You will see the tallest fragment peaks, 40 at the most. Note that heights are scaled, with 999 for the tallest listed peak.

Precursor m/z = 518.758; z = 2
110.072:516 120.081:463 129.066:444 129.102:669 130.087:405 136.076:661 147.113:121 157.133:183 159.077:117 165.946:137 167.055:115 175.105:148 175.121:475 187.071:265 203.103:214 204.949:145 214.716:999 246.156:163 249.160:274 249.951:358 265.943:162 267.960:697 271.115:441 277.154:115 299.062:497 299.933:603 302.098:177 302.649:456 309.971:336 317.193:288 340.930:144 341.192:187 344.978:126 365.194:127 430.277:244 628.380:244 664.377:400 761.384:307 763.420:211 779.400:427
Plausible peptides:
1) AGEDFSLAAR - 99%
Modifications: none; Elemental formula: C44H69N13O16; Calculated monoisotopic mass: 1035.4985 Da; Matched intensity: 26%; Cleavages seen: 7 of 9; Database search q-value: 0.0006; Order not fixed by the main ion series: A1-G2, F5-S6
Fragment assignments: 120.081 [Imm-F], 129.066 [b2], 175.121 [y1], 246.156 [y2], 302.098 [int GED], 317.193 [y3], 430.277 [y4], 664.377 [y6], 761.384 [y7-18], 779.400 [y7]

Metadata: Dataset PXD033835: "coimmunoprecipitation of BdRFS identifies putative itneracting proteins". The sample analysed here came from Brachypodium distachyon. Co-IP eluates run briefly on 12.5% SDS-PAGE, excised as single band, reduced, alkylated, in-gel trypsin digested; nanoLC on C18 PepMap 25 cm, 30 min gradient; Q Exactive HF-X top-15 DDA with HCD. Sample conditions: material: leaf; health: healthy; extract: co-immunoprecipitation eluate, in-gel trypsin digest. Cleaved with trypsin. Tandem mass spectra were obtained by HCD.